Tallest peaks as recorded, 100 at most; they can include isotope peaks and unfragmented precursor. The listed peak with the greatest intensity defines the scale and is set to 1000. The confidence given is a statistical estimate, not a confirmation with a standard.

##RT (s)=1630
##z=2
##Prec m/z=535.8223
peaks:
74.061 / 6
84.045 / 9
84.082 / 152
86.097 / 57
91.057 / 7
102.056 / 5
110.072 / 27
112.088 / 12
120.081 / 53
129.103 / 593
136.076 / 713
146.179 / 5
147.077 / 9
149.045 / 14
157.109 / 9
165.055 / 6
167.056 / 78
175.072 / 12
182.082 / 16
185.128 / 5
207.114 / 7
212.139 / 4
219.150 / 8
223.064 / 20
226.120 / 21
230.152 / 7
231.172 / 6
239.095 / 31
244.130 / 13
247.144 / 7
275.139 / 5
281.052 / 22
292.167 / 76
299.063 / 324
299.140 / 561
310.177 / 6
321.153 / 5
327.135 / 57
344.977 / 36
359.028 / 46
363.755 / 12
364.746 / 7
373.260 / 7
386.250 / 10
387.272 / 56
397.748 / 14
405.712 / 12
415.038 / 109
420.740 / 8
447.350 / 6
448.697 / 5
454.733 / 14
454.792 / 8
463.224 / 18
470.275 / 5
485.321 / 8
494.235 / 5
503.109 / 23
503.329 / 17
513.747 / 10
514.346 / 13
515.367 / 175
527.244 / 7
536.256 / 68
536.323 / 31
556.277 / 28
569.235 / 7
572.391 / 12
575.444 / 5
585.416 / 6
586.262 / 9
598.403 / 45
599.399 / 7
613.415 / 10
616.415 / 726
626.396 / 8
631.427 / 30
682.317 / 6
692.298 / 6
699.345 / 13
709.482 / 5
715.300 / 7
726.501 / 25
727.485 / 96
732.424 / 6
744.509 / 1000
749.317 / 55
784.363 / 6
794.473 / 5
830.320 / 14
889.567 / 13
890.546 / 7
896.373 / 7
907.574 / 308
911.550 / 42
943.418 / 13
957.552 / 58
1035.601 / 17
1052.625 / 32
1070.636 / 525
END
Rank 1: YYKTKRVL
Reliability: secure
Modified residues: none
Elemental formula: C51H83N13O12
Error: +1.5 ppm
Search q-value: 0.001
Protein match: Small ribosomal subunit protein uS15 (RPS13, P62277)
Organism: Homo sapiens
Precursor neutral mass: 1069.630 Da
Order taken from the database: none
Annotation: 74.061 T immonium, 84.082 K-NH3 immonium, 86.097 L/I immonium, 112.088 R-NH3 immonium, 136.076 Y immonium, 212.139 int(KT-H2O), 230.152 int(KT), 231.172 y2, 292.167 int(YK), 299.140 a2, 327.135 b2, 363.755 y6-H2O++, 386.250 int(TKR), 387.272 y3, 420.740 b6++, 470.275 b7++, 485.321 int(TKRV), 514.346 int(KTKR), 515.367 y4, 556.277 b4, 598.403 y5-H2O, 616.415 y5, 726.501 y6-H2O, 727.485 y6-NH3, 744.509 y6, 889.567 y7-H2O, 890.546 y7-NH3, 907.574 y7, 1070.636 p

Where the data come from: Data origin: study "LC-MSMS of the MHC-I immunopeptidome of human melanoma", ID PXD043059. Organism: Homo sapiens. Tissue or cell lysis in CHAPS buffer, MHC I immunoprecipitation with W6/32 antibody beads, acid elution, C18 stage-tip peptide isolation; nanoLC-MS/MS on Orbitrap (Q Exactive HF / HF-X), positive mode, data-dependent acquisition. Sample conditions: extract: MHC class I immunoprecipitated peptides. Take into account that no protease digestion was applied to these peptides.